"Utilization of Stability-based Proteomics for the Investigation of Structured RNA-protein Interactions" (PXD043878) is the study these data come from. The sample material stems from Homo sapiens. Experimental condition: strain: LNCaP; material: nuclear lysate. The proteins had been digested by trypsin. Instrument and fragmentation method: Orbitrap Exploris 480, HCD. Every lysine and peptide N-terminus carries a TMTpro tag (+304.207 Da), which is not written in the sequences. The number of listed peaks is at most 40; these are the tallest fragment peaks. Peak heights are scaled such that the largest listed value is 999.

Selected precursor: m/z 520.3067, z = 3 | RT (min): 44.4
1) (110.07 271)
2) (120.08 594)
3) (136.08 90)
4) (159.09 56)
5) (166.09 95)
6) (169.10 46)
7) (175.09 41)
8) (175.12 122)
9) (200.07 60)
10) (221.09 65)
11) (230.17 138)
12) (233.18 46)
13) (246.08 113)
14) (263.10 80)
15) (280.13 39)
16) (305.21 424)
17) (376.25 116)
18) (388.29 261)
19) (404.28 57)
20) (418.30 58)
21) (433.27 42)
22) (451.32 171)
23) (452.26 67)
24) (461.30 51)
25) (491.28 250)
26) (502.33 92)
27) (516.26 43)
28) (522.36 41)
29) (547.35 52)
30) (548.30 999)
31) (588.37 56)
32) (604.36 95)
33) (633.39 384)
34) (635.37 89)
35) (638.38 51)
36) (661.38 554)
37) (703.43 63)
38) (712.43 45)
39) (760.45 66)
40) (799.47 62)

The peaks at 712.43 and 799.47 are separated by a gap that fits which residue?
The spacing of 87.04 matches serine (S), whose residue mass is 87.03.

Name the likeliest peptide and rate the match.
ADGIVSKNF (99%)

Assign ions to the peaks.
166.09 [y1], 280.13 [y2], 712.43 [y3], 799.47 [y4], 376.25 [b1], 491.28 [b2], 548.30 [b3], 661.38 [b4], 760.45 [b5], 263.10 [y2-NH3], 633.39 [a4], 547.35 [internal KN], 120.08 [Imm-F], 305.21 [tag ion]

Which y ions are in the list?
y1, y2, y3 and y4.

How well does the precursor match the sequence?
Expected m/z 520.3077; deviation -1.9 ppm.

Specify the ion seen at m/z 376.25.
m/z 376.25 is assigned as b1, that is, the first residue (A), charge 1+.

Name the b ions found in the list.
b1, b2, b3, b4 and b5.